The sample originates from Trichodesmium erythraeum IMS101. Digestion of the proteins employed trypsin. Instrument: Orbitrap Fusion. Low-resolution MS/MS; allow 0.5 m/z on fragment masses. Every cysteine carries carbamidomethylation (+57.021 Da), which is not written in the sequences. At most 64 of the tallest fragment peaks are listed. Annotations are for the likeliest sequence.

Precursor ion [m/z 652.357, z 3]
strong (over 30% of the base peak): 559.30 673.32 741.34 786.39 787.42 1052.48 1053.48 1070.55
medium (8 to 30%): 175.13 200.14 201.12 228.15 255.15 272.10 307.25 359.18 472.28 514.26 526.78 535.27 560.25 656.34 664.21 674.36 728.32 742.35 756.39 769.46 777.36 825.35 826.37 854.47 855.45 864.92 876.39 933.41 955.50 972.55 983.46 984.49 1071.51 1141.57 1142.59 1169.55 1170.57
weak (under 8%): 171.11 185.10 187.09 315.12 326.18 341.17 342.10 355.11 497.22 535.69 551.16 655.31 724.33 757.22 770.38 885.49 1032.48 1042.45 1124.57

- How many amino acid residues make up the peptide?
  It has 17 residues.

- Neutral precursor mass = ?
  In daltons, 1954.049, from (m/z − 1.00728) × 3.

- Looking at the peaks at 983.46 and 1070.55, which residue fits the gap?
  The residue mass of serine (S) is 87.03, which matches the gap of 87.09.

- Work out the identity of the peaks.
  175.13 is y1 +R, 272.10 is y2 +P, 359.18 is y3 +S, 472.28 is y4 +L, 559.30 is y5 +S, 673.32 is y6 +N, 786.39 is y7 +L, 885.49 is y8 +V, 972.55 is y9 +S, 551.16 is y10++ +E, 864.92 is y15++, 228.15 is b2 +NL, 497.22 is b4 +LR, 741.34 is b6 +ED, 854.47 is b7 +L, 983.46 is b8 +E, 1070.55 is b9 +S, 535.69 is b9++, 1169.55 is b10 +V, 255.15 is y2-NH3, 655.31 is y6-H2O, 769.46 is y7-NH3, 724.33 is b6-NH3, 1052.48 is b9-H2O, 526.78 is b9-H2O++, 200.14 is a2, 656.34 is y6-NH3 or y12-H2O++, 955.50 is y9-NH3 or a8, 560.25 is y5 13C, 674.36 is y6 13C, 770.38 is y7-NH3 13C, 787.42 is y7 13C, 984.49 is b8 13C, 1053.48 is b9-H2O 13C, 1071.51 is b9 13C, 1170.57 is b10 13C

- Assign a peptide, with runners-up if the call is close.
  1. NLLREDLESVLNSLSPR [high, 99%]

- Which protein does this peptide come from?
  RNA polymerase sigma factor SigA (sigA, Q10UV2), residues 312 to 328.

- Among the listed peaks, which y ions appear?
  y1, y2, y3, y4, y5, y6, y7, y8, y9, y10 and y15.

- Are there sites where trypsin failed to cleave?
  Missed cleavages: 1; C-terminal to R4.

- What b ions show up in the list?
  b2, b4, b6, b7, b8, b9 and b10.